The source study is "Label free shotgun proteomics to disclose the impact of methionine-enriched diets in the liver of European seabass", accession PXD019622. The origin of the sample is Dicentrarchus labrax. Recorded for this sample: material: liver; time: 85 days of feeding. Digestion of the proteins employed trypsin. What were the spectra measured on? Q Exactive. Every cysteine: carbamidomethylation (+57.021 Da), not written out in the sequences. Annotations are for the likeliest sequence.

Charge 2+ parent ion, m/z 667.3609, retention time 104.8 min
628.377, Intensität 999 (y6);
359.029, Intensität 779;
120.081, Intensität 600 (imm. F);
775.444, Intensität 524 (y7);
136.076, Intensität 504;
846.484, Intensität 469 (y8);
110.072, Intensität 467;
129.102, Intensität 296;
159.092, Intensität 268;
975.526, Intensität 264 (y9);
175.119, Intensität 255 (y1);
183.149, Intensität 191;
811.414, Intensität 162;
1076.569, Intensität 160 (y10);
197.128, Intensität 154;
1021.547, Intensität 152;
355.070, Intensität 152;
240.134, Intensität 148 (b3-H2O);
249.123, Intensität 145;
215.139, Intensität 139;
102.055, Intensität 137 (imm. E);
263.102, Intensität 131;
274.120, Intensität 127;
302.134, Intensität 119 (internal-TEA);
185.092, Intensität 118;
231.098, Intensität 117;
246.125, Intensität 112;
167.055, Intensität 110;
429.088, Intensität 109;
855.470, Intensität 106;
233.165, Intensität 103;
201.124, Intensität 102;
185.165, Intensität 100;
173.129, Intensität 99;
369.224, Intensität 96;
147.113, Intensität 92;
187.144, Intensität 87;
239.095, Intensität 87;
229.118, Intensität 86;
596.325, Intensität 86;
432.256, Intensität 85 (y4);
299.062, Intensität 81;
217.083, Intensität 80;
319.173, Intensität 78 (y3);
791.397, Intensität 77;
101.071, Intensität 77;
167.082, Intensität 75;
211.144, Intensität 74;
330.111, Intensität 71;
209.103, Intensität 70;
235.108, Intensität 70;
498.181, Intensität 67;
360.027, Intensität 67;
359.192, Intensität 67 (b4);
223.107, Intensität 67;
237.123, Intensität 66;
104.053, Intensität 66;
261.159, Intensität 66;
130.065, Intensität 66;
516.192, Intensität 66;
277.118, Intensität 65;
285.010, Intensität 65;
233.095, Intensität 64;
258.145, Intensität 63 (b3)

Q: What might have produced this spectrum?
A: GSLTEAFPVLSGR, probability 99%

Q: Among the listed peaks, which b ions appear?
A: b3 and b4.